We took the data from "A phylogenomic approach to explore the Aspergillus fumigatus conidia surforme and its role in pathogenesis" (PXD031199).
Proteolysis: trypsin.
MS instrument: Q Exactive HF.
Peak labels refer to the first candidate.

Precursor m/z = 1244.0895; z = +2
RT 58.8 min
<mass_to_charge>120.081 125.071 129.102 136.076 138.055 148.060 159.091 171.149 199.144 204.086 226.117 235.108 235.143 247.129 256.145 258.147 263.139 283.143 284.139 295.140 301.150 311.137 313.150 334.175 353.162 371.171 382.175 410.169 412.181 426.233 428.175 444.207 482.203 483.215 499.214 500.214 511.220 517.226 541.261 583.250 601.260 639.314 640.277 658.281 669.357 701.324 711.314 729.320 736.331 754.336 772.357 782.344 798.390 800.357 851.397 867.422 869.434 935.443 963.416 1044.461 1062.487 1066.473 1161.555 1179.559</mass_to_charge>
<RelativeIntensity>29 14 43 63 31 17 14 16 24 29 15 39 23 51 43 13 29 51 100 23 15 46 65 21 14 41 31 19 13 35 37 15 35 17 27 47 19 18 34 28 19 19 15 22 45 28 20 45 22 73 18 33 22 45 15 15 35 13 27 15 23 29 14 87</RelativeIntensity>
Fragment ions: y1 (148.060), y2 (247.129), b2 (311.137), b3 (382.175), b4 (511.220), b5 (639.314), b6 (754.336), b7 (851.397), b9 (1066.473), b10 (1179.559), b6-H2O (736.331), b10-H2O (1161.555), b19-H2O(2+) (1062.487), a2 (283.143), int PSQ-H2O (295.140), int TGAA (301.150), int PSQ (313.150), int AYV (334.175), int PWS-H2O (353.162), int PWS (371.171), int PSQI (426.233), int DPSQ (428.175), int AEKD (444.207), int PWSE (500.214), int PWSET (601.260), int PWSETG (658.281), imm F (120.081), imm Y (136.076), imm W (159.091)
Assignment: FYAEKDPSQIPWSETGAAYVVE 0.90
PTMs: none
Chemical formula: C115H163N25O37
Theoretical neutral mass: 2486.1642 Da
Mass error: +0.1 ppm
Bond coverage: 10 of 21
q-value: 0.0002
Measured neutral mass: 2486.164 Da
Order not fixed by the main ion series: F1-Y2, S8-Q9, P11-V20